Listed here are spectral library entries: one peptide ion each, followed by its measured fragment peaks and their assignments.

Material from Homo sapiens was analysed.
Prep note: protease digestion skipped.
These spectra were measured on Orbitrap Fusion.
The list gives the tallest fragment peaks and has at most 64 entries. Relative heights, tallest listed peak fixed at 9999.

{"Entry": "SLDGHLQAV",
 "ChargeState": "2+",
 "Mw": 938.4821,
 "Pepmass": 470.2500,
 "peakList": [[86.096, 1961, "imm. L/I"], [87.055, 353], [98.060, 121], [99.092, 349], [110.071, 411, "imm. H"], [112.087, 287], [115.087, 136], [118.086, 340, "y(1)"], [126.055, 181], [128.107, 263], [142.098, 112], [167.093, 143], [173.129, 5854, "a(2)"], [189.124, 298, "y(2)"], [195.113, 171], [201.124, 2147, "b(2)"], [227.114, 295], [229.155, 491], [272.161, 279], [285.228, 135], [287.183, 123], [306.678, 106], [310.115, 506, "DGH internal"], [315.178, 635], [326.208, 754], [368.274, 402], [395.205, 124], [409.293, 151], [410.296, 1771], [411.710, 221, "b(8)++"], [423.200, 160, "LDGH internal"], [423.262, 1432], [461.738, 154, "parent-NH3++"], [487.300, 126], [510.232, 117, "b(5)"], [515.295, 853], [516.298, 1333], [551.259, 241], [580.365, 163], [595.321, 137, "a(6)"], [613.351, 350], [622.295, 163], [623.314, 146, "b(6)"], [624.347, 103, "y(6)"], [625.351, 205], [666.395, 522], [667.398, 1899], [710.402, 534], [713.394, 289], [720.423, 203], [722.349, 107, "y(7)-NH3"], [737.432, 1889], [738.435, 9999], [739.373, 861, "y(7)"], [751.374, 630, "b(7)"], [807.457, 309], [822.412, 713, "b(8)"], [920.540, 419], [938.552, 3486], [939.491, 1866, "parent"]]}
Reliability: near certain, 99%